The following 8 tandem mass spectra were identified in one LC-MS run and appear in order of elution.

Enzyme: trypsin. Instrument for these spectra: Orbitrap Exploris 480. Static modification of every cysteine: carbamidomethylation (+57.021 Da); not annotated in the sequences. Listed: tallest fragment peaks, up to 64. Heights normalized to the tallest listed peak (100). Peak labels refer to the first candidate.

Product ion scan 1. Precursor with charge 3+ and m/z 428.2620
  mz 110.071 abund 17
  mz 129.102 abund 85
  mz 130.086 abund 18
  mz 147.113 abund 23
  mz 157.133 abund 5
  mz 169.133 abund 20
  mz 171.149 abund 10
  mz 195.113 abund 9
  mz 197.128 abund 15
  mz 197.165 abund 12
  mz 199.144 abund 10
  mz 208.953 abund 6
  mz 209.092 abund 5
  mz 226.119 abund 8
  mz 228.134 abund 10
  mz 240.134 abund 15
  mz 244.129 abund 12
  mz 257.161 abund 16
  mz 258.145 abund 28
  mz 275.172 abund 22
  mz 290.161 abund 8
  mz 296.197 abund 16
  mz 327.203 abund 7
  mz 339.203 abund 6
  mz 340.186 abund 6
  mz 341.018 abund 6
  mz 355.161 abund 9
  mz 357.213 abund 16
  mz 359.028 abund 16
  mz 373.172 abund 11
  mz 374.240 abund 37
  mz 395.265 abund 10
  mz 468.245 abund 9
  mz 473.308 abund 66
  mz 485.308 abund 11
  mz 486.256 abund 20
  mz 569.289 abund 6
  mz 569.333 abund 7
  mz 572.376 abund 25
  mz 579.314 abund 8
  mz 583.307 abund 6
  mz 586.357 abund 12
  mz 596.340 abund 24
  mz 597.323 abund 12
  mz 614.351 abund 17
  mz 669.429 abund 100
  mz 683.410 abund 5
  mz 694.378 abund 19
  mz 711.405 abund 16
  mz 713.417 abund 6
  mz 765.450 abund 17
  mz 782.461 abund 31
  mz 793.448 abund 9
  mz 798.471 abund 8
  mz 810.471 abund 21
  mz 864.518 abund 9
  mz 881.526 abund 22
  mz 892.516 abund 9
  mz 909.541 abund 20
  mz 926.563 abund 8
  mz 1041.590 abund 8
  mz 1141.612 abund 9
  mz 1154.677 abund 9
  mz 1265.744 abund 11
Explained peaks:
- 147.11: y1 +K
- 275.17: y2 +Q
- 374.24: y3 +V
- 473.31: y4 +V
- 572.38: y5 +V
- 669.43: y6 +P
- 798.47: y7 +E
- 926.56: y8 +K
- 1041.59: y9 +D
- 1154.68: y10 +I
- 357.21: b3 +KID
- 485.31: b4 +K
- 614.35: b5 +E
- 711.41: b6 +P
- 810.47: b7 +V
- 909.54: b8 +V
- 129.10: y1-H2O
- 130.09: y1-NH3
- 257.16: y2-H2O
- 258.15: y2-NH3
- 569.33: y10-NH3^2+
- 339.20: b3-H2O
- 340.19: b3-NH3
- 596.34: b5-H2O
- 597.32: b5-NH3
- 694.38: b6-NH3
- 793.45: b7-NH3
- 892.52: b8-NH3
- 586.36: a5
- 683.41: a6
- 169.13: internal-PV-CO
- 171.15: internal-VV-CO
- 197.13: internal-PV
- 199.14: internal-VV
- 228.13: internal-VQ
- 244.13: internal-DK
- 296.20: internal-PVV
- 327.20: internal-VVQ
- 355.16: internal-DKE-H2O
- 373.17: internal-DKE
- 395.27: internal-PVVV
- 486.26: internal-IDKE
Proposed peptide: KIDKEPVVVQK, probability 99%

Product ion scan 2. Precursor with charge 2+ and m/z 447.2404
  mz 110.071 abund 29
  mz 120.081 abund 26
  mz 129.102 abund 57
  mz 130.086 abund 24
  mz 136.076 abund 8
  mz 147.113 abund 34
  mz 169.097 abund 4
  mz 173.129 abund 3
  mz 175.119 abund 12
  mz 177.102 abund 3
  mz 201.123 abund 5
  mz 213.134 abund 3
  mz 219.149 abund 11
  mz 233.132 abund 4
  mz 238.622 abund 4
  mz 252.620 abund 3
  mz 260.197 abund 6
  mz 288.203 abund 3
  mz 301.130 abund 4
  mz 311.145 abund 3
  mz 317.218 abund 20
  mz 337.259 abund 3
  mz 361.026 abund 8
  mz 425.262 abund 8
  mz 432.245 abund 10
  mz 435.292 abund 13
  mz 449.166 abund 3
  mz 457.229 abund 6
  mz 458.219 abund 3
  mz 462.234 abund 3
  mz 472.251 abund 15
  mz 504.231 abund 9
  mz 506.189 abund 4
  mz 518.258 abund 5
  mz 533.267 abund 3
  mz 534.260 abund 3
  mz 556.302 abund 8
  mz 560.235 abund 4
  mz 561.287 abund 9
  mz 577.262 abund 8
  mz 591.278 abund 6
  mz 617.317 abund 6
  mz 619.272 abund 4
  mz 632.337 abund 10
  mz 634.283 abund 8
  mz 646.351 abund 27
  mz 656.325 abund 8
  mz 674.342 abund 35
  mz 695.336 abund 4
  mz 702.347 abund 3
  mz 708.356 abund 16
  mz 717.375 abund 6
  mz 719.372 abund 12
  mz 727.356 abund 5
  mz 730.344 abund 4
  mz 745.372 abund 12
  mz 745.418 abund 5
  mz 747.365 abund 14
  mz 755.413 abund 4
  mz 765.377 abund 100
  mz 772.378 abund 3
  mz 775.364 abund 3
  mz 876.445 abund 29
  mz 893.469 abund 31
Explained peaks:
- 147.11: y1 +K
- 260.20: y2 +L
- 317.22: y3 +G
- 432.25: y4 +D
- 561.29: y5 +E
- 708.36: y6 +F
- 765.38: y7 +G
- 462.23: b4
- 577.26: b5 +D
- 634.28: b6 +G
- 747.37: b7 +L
- 129.10: y1-H2O
- 130.09: y1-NH3
- 169.10: b2-NH3
- 560.24: b5-NH3
- 730.34: b7-NH3
- 719.37: a7
- 893.47: prec
- 449.17: internal-GFED
- 120.08: immonium F
Proposed peptide: KGFEDGLK, probability 99%

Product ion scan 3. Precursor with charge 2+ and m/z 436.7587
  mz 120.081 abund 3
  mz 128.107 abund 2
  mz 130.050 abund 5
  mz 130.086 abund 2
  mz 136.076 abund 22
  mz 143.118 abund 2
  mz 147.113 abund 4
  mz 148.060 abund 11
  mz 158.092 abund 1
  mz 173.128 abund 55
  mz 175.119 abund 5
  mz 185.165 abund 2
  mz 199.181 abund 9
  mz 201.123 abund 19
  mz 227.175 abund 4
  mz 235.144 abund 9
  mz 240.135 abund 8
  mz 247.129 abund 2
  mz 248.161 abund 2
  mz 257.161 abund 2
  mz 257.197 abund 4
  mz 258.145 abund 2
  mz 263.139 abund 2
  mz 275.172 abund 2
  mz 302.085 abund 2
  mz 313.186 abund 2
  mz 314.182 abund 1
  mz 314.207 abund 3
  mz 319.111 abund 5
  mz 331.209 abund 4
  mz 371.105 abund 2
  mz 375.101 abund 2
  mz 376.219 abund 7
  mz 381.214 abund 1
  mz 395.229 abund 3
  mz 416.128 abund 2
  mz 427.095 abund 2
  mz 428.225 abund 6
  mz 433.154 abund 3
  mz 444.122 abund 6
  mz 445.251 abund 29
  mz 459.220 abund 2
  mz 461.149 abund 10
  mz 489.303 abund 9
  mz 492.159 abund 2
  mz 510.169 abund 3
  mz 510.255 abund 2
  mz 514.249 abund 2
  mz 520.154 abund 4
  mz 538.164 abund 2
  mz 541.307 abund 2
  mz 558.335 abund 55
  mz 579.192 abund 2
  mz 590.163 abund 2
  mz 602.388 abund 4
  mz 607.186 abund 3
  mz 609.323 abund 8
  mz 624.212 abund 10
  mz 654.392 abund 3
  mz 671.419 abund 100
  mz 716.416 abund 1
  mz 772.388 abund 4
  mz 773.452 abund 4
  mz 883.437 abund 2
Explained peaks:
- 147.11: y1 +K
- 716.42: y6
- 773.45: y7 +G
- 130.09: y1-NH3
Proposed peptide: VGDIVEIK, probability 90%

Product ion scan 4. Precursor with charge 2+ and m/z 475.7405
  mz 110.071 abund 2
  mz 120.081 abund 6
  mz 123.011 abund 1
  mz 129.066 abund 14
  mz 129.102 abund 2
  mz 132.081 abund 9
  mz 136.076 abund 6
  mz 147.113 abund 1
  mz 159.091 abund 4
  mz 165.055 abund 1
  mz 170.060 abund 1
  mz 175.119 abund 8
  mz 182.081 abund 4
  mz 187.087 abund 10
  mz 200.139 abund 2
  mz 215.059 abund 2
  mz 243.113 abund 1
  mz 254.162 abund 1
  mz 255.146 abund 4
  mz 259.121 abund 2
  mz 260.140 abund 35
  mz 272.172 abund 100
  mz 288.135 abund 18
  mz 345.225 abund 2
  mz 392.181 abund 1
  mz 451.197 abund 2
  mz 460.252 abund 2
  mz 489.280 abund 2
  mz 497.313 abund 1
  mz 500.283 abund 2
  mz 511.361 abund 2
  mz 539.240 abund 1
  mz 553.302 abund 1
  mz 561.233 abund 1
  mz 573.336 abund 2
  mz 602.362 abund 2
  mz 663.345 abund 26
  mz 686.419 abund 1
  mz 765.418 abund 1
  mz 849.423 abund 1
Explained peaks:
- 175.12: y1 +R
- 272.17: y2 +P
- 500.28: y4 +LD
- 663.35: y5 +Y
- 849.42: y6 +W
- 288.14: b2 +TW
- 451.20: b3 +Y
- 254.16: y2-H2O
- 255.15: y2-NH3
- 260.14: a2
- 392.18: internal-YLD
- 136.08: immonium Y
- 159.09: immonium W
Proposed peptide: TWYLDPR, probability 98%
Apparently also in the isolation window: VQELEHLIDGLR [z=3] - y3 345.23, y4 460.25, y5 573.34, y6 686.42

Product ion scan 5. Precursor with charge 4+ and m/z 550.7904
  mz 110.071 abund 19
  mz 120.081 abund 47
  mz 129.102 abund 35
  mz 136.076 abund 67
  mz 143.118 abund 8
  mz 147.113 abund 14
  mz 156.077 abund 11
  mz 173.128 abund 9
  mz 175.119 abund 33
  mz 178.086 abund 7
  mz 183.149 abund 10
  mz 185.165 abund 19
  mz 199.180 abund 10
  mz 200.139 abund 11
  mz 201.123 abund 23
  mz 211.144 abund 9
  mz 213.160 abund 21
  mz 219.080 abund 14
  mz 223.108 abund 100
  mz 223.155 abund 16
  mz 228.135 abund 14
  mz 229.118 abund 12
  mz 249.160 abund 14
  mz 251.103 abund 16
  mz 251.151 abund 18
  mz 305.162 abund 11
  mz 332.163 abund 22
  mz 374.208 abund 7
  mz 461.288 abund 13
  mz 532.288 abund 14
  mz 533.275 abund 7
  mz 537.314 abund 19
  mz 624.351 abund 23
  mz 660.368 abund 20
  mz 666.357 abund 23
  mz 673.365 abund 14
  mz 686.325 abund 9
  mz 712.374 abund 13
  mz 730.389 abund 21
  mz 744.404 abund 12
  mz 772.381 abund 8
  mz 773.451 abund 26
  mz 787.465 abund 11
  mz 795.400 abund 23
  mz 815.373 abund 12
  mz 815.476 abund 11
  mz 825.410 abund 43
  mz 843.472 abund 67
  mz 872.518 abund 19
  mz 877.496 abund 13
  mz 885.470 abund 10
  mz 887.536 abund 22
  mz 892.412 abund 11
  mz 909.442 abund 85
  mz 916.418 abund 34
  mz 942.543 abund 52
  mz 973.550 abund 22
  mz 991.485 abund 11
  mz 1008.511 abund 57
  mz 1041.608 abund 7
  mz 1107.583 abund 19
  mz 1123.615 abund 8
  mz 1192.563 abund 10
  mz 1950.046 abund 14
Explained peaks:
- 175.12: y1 +R
- 537.31: y4 +AYK
- 666.36: y5 +E
- 795.40: y6 +E
- 909.44: y7 +N
- 1008.51: y8 +V
- 1107.58: y9 +V
- 1950.05: y16
- 251.10: b2 +SY
- 892.41: y7-NH3
- 991.49: y8-NH3
- 332.16: b3-H2O
- 223.11: a2
- 120.08: immonium F
- 136.08: immonium Y
Proposed peptide: SYVERPFTLVVNEEAYKR, probability 90%

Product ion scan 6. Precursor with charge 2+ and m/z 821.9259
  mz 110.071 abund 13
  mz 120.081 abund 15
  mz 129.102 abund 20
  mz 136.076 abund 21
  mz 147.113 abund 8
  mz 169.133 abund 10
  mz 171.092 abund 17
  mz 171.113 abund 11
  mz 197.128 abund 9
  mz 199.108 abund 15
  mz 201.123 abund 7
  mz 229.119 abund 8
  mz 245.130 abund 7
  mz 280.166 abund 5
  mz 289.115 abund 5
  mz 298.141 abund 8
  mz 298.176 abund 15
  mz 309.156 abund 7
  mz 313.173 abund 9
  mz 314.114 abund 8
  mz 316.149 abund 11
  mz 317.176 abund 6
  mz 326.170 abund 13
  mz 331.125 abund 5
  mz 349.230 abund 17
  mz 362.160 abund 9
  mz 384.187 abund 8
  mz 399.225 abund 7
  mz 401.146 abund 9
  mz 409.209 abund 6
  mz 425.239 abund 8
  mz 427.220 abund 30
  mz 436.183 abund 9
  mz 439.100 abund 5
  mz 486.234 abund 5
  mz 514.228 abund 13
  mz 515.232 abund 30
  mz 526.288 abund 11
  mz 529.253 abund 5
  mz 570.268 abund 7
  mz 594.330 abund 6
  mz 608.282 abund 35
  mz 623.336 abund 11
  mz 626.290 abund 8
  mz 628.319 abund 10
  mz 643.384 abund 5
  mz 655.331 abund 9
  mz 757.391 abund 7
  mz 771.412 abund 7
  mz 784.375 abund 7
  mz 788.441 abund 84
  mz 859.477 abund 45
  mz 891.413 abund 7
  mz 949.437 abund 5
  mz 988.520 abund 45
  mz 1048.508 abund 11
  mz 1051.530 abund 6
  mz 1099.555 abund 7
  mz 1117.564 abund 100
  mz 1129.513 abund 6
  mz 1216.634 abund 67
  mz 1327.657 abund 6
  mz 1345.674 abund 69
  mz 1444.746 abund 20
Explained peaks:
- 788.44: y7
- 859.48: y8 +A
- 988.52: y9 +E
- 1117.56: y10 +E
- 1216.63: y11 +V
- 1345.67: y12 +E
- 1444.75: y13 +V
- 199.11: b2 +TP
- 298.18: b3 +V
- 427.22: b4 +E
- 526.29: b5 +V
- 655.33: b6 +E
- 784.38: b7 +E
- 1099.56: y10-H2O
- 1327.66: y12-H2O
- 280.17: b3-H2O
- 409.21: b4-H2O
- 171.11: a2
- 399.23: a4
- 169.13: internal-PV-CO
- 197.13: internal-PV
- 201.12: internal-VE-CO
- 229.12: internal-VE
- 298.14: internal-EAP
- 326.17: internal-PVE
- 425.24: internal-PVEV
- 120.08: immonium F
Proposed peptide: TPVEVEEAPGFVVNR, probability 99%

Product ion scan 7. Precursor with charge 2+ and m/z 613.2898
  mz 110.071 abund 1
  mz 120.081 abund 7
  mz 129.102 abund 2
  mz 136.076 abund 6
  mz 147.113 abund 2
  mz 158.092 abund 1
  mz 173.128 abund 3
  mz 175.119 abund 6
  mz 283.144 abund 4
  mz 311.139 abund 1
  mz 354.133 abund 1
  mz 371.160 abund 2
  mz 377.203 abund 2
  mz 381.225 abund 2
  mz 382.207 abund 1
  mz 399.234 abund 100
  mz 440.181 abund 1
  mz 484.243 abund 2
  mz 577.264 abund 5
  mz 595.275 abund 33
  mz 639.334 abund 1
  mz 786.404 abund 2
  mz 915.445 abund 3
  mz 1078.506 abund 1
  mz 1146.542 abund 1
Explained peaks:
- 147.11: y1 +K
- 377.20: y3 +TE
- 639.33: y5 +YV
- 786.40: y6 +F
- 915.45: y7 +E
- 1078.51: y8 +Y
- 311.14: b2 +FY
- 440.18: b3 +E
- 129.10: y1-H2O
- 283.14: a2
- 120.08: immonium F
- 136.08: immonium Y
Proposed peptide: FYEFYVTEK, probability 99%

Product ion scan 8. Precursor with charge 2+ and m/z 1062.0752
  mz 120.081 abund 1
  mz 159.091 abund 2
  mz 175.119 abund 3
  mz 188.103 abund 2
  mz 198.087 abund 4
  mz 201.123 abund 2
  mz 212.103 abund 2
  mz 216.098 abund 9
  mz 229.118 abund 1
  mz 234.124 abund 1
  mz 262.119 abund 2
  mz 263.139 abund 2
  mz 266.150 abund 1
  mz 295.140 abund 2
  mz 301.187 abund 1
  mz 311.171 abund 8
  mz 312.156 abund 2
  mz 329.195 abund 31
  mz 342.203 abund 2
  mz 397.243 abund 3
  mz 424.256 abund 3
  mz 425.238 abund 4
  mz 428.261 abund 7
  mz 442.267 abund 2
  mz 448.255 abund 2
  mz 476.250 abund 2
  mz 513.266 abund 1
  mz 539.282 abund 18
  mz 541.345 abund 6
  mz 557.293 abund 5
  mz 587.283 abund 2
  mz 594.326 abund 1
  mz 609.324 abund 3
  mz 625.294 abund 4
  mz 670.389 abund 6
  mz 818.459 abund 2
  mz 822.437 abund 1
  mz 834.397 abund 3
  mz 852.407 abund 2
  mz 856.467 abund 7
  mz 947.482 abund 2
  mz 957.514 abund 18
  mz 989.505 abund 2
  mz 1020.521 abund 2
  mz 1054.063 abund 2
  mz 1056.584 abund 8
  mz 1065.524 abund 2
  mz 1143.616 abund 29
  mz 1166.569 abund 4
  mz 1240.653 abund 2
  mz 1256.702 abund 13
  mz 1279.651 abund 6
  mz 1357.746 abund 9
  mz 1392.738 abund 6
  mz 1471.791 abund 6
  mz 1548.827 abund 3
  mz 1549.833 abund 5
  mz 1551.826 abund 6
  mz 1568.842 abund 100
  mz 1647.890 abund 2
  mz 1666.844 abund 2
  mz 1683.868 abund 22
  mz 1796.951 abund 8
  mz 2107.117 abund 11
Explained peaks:
- 609.32: y5
- 822.44: y7 +NV
- 1065.52: y9 +NE
- 1166.57: y10 +T
- 1279.65: y11 +I
- 1392.74: y12 +I
- 1548.83: y14 +GV
- 1647.89: y15 +V
- 476.25: b4
- 311.17: b3-H2O
- 312.16: b3-NH3
- 301.19: a3
- 448.26: a4
- 120.08: immonium F
- 1549.83: y14 isotope
Proposed peptide: TLNFVGVIITNENVYLADK, probability 85%